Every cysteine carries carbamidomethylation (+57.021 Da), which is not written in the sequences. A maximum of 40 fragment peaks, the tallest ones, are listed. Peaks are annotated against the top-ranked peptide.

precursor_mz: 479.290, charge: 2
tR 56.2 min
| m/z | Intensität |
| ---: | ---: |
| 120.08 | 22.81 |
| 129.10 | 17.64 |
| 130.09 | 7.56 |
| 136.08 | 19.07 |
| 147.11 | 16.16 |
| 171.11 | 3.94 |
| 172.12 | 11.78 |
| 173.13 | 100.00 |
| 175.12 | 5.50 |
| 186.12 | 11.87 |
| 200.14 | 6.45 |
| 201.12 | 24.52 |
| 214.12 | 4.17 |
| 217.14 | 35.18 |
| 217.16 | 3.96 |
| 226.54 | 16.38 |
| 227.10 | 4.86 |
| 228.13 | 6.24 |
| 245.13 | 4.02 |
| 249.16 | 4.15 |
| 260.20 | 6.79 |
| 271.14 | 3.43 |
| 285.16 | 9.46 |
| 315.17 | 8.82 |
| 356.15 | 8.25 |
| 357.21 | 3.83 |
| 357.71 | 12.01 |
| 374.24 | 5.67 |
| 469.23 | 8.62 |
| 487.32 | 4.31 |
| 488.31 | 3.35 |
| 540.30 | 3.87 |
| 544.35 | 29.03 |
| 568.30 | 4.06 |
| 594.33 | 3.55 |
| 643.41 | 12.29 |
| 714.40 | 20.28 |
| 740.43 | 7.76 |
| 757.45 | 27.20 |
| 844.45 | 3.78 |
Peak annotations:
* 147.11 = y1 +K
* 260.20 = y2 +I
* 374.24 = y3 +N
* 487.32 = y4 +L
* 544.35 = y5 +G
* 643.41 = y6 +V
* 757.45 = y7 +N
* 201.12 = b2 +SL
* 315.17 = b3 +N
* 129.10 = y1-H2O
* 130.09 = y1-NH3
* 357.21 = y3-NH3
* 740.43 = y7-NH3
* 173.13 = a2
* 171.11 = int(GL)
* 186.12 = int(NV-CO)
* 200.14 = int(LN-CO)
* 214.12 = int(NV)
* 228.13 = int(LN)
* 271.14 = int(NVG)
* 285.16 = int(GLN)
Peptide candidates:
1) SLNVGLNIK (confidence 99%)
Modified residues: none
Elemental formula: C42H76N12O13
Calculated monoisotopic mass: 956.5655 Da
Bonds covered: 7 of 8
From protein: Alcohol dehydrogenase (CBS1_03110, A0ABX5QR15)
Organism: Fervidobacterium changbaicum
Observed mass: 956.565 Da

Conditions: organism=Fervidobacterium changbaicum. The digesting enzyme was trypsin. Mass spectrometer used: Orbitrap Exploris 480.